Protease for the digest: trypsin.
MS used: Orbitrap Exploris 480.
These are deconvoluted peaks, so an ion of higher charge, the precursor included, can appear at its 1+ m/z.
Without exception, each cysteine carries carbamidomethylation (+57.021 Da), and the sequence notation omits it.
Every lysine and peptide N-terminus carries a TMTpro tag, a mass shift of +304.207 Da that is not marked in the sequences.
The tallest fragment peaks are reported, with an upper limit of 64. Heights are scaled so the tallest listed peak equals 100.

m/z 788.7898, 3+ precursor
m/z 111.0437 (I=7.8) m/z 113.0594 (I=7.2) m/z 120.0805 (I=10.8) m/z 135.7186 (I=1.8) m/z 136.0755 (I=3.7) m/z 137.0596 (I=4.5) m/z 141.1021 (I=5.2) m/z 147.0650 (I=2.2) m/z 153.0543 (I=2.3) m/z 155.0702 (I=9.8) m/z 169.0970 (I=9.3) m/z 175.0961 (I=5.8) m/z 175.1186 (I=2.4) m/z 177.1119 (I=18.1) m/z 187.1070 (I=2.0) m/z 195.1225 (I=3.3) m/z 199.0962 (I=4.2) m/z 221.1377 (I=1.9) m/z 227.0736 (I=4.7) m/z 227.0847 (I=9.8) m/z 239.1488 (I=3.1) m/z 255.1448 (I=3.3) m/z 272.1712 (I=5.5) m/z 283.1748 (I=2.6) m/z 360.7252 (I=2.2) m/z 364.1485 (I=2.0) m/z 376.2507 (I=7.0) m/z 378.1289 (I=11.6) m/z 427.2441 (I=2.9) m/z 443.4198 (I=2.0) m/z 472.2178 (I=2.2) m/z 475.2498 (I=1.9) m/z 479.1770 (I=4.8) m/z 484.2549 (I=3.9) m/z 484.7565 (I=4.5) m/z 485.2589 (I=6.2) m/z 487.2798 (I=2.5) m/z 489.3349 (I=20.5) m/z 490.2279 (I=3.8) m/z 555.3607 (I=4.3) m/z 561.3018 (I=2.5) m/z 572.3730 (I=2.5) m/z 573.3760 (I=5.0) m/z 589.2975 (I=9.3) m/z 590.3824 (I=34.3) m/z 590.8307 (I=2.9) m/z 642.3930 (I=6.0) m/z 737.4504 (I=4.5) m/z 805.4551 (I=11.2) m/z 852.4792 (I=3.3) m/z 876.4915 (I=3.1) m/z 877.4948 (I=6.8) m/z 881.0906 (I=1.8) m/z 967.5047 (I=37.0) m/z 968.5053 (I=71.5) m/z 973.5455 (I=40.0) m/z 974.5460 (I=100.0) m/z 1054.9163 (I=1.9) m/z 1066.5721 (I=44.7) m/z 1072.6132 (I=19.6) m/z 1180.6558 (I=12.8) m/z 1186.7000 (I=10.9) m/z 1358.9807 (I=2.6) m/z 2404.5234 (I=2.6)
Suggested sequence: ALTFDDVLLVPAYSAVLPR (prob. 99%)
Molecular formula: C105[13C]7H179N23[15N]2O30; Calculated mass: 2363.3425 Da; Precursor mass error: +2.1 ppm; Share of listed intensity explained: 48%; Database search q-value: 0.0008; Neutral mass: 2363.348 Da; Residues whose order the peaks leave open: A15-L17
Fragment matches:
120.0805  imm(F)
136.0755  imm(Y)
141.1021  internal PA-CO
169.0970  internal PA
175.1186  y(1)
255.1448  y(2)-NH3
272.1712  y(2)
364.1485  internal TFD
376.2507  b(1)
378.1289  internal FDD
479.1770  internal TFDD
487.2798  y(9) 2+
489.3349  b(2)
490.2279  internal PAYSA
555.3607  y(5)
572.3730  b(3)-H2O
589.2975  internal PAYSAV
590.3824  b(3)
642.3930  y(6)
737.4504  b(4)
805.4551  y(7)
852.4792  b(5)
876.4915  y(8)
967.5047  b(6)
973.5455  y(9)
1066.5721  b(7)
1072.6132  y(10)